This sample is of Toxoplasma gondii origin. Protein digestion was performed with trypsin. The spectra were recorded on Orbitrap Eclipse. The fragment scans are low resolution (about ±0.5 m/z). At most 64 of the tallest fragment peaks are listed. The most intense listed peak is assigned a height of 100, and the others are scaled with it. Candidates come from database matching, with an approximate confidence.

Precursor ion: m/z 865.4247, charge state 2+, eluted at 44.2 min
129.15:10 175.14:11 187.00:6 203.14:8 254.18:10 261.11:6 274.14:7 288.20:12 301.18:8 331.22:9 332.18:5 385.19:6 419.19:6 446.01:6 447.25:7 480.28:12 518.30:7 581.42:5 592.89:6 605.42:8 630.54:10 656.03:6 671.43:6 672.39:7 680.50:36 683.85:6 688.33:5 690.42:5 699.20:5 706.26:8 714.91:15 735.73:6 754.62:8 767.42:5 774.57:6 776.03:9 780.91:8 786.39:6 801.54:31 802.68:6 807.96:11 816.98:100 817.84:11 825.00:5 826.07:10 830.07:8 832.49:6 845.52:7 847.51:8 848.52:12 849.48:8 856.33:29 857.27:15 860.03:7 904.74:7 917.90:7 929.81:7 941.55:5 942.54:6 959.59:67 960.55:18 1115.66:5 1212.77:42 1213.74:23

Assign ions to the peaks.
y1 +R = 175.14, y2 +V = 274.14, y6 = 688.33, y9 +PSS = 959.59, y9^2+ = 480.28, y11 +GV = 1115.66, y12 +P = 1212.77, b4 = 447.25, b5 +A = 518.30, b7 +PG = 672.39, y6-NH3 = 671.43, y8-NH3 = 845.52, y9-H2O = 941.55, y9-NH3 = 942.54, b3-NH3 = 301.18, a2 = 203.14, a4 = 419.19, parent-H2O^2+ = 856.33, y9 iso1 = 960.55, y12 iso1 = 1213.74

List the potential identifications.
MVSEAPGVPSSPSTEVR (secure, 99%)

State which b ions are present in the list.
b4, b5 and b7.

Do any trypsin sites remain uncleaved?
Zero.